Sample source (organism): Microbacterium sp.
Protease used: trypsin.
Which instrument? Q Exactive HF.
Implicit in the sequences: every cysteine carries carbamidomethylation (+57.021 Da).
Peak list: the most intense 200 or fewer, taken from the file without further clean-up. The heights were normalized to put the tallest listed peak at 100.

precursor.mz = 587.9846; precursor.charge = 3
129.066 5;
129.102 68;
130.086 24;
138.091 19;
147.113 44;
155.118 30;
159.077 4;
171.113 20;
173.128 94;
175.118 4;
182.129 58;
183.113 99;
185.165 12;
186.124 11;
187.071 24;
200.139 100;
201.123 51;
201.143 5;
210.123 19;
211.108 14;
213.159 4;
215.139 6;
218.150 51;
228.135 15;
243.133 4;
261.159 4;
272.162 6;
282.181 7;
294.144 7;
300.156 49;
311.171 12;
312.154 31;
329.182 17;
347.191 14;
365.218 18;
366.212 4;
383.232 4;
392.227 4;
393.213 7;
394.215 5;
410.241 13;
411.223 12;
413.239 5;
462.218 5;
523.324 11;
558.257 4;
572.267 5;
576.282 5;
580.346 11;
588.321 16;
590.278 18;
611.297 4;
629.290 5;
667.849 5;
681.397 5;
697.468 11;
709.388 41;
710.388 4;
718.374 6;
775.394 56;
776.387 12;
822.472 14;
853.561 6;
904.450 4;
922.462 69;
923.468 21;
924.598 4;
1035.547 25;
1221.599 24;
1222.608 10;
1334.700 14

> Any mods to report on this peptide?
Negative.

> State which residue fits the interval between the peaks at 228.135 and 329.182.
Observed 101.047, residue mass 101.048, matched to threonine (T).

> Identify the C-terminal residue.
It is lysine (K).

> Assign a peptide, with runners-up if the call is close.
{"QVTVLGEIFGKQDEAK": 0.99}

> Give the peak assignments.
129.102	y1-H2O
130.086	y1-NH3
147.113	y1
159.077	internal-GE-CO
171.113	internal-LG
185.165	internal-VL-CO
186.124	internal-GK
187.071	internal-GE
200.139	a2
201.123	y2-NH3
201.143	a2+i
210.123	b2-H2O
211.108	b2-NH3
213.159	internal-VL
215.139	internal-EI-CO
218.150	y2
228.135	b2
243.133	internal-EI
261.159	internal-IF
300.156	internal-LGE
311.171	b3-H2O
312.154	b3-NH3
329.182	b3
347.191	y3
410.241	b4-H2O
411.223	b4-NH3
413.239	internal-LGEI
462.218	y4
523.324	b5-H2O
572.267	y5-H2O
580.346	b6-H2O
590.278	y5
667.849	y12^2
709.388	b7-H2O
710.388	b7-H2O+i
718.374	y6
775.394	y7
822.472	b8-H2O
904.450	y8-H2O
922.462	y8
923.468	y8+i
1035.547	y9
1221.599	y11
1222.608	y11+i
1334.700	y12

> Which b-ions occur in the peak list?
b2 and b3.

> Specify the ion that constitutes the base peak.
For m/z 200.139, the assignment is a2: the first 2 residues (QV), charge 1+, minus CO.

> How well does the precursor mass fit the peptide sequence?
Referenced to the computed m/z of 587.9842, the error is +0.6 ppm.

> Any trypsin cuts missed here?
n = 1; after K11.